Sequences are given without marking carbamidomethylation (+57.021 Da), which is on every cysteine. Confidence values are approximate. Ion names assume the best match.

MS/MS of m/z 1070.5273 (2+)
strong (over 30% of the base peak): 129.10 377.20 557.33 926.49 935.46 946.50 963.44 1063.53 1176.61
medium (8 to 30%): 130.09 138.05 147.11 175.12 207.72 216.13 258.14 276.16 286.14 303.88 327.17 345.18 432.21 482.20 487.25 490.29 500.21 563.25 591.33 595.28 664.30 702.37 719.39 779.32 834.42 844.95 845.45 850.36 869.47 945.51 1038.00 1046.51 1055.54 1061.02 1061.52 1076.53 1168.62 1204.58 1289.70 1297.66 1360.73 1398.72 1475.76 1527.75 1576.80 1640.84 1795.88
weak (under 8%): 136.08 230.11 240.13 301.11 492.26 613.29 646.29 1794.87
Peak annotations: y1-H2O (129.10), y1-NH3 (130.09), y1 (147.11), y2-H2O (258.14), y2 (276.16), b4 (301.11), b7-H2O (482.20), b7 (500.21), y5 (557.33), b8-H2O (595.28), b8 (613.29), y8 (869.47), y9 (926.49), y10 (1055.54), prec-H2O^2+ (1061.52), y11 (1168.62), y12 (1297.66), y13 (1398.72), y14 (1527.75), y15 (1640.84)
Ranking:
* AGDGAGALETELEGPSQPALEK [99%]
Calculated monoisotopic mass: 2139.0332 Da
Precursor mass error: +3.2 ppm
Intensity explained: 33%
Bond coverage: 12 of 21
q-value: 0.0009
Organism: Homo sapiens
Measured neutral mass: 2139.040 Da
Stretches of unproven order: A1-G4, A5-A7, P15-Q17, P18-L20

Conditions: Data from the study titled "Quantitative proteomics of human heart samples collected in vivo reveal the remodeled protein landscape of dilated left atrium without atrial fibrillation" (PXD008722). The sample derives from Homo sapiens. The sample: material: right atrium biopsy; clinical group: mitral valve regurgitation; fraction: 1. Protease: trypsin. Spectra were acquired by HCD fragmentation; the instrument was Q Exactive.